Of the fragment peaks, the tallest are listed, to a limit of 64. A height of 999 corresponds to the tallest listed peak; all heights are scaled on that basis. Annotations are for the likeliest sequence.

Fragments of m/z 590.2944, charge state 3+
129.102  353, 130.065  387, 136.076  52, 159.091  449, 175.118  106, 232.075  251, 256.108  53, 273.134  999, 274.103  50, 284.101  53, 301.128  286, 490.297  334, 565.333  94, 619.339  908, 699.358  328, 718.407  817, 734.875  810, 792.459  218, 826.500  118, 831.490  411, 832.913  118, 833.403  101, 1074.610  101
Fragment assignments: 175.118 y1+ +R, 490.297 y4+ +TLT, 619.339 y5+ +E, 718.407 y6+ +V, 831.490 y7+ +I, 1074.610 y9+ +DK, 699.358 y11++ +C[Carbamidomethyl]Y, 734.875 y12++ +A, 301.128 b2+ +NW, 284.101 b2-NH3+, 273.134 a2+, 232.075 internal AC[Carbamidomethyl], 136.076 immonium Y, 159.091 immonium W
Sequences that fit:
#1 NWAC[Carbamidomethyl]YDKIVETLTR (prob. 0.99)
PTMs: carbamidomethylation on C4
Chemical formula: C78H121N21O24S
Theoretical neutral mass: 1767.8614 Da
Cleavages seen: 8 of 13
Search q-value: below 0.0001
Organism: Pseudomonas putida
Order not shown by the fragments: N1-W2, C4-Y5, D6-K7, T11-T13

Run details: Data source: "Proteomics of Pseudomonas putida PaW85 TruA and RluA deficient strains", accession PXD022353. organism=Pseudomonas putida KT2440. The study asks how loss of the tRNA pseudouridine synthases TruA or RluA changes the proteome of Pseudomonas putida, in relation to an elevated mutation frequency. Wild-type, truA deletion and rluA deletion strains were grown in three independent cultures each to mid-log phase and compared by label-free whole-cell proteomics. Experimental condition: strain: PaW85 (KT2440 isogenic); material: whole cells; genotype: rluA deletion; medium: M9 glucose + casamino acids; time: mid-log phase. Proteolysis: trypsin. For these measurements the instrument was LTQ Orbitrap XL.